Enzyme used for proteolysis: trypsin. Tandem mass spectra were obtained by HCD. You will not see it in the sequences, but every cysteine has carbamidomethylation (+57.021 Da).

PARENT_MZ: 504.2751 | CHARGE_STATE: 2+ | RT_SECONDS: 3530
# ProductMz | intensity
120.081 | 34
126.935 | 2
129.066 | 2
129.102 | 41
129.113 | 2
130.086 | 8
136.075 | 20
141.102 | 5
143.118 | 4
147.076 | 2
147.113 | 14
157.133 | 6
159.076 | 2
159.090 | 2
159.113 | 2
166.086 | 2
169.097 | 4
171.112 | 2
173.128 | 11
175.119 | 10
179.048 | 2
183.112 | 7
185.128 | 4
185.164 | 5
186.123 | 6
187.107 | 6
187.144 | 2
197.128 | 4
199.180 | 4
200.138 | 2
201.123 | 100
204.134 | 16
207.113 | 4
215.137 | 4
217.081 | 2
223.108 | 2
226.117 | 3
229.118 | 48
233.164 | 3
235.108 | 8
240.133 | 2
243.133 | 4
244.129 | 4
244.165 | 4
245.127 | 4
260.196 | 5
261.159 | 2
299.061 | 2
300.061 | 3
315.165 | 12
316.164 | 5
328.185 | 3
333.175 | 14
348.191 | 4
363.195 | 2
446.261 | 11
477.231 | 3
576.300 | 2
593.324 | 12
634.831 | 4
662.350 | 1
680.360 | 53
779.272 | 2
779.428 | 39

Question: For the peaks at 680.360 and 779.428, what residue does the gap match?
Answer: Observed 99.068, residue mass 99.068, matched to valine (V).

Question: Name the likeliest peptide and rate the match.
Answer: DLVSFIEGK, 0.99

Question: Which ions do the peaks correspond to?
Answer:
147.113	y1
204.134	y2
333.175	y3
446.261	y4
593.324	y5
680.360	y6
779.428	y7
229.118	b2
328.185	b3
129.102	y1-H2O
130.086	y1-NH3
186.123	y2-H2O
187.107	y2-NH3
315.165	y3-H2O
576.300	y5-NH3
662.350	y6-H2O
201.123	a2
207.113	int. SF-CO
215.137	int. IE-CO
233.164	int. FI-CO
235.108	int. SF
243.133	int. IE
261.159	int. FI
348.191	int. SFI
477.231	int. SFIE
120.081	imm. F

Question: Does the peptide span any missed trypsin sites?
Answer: The peptide contains none.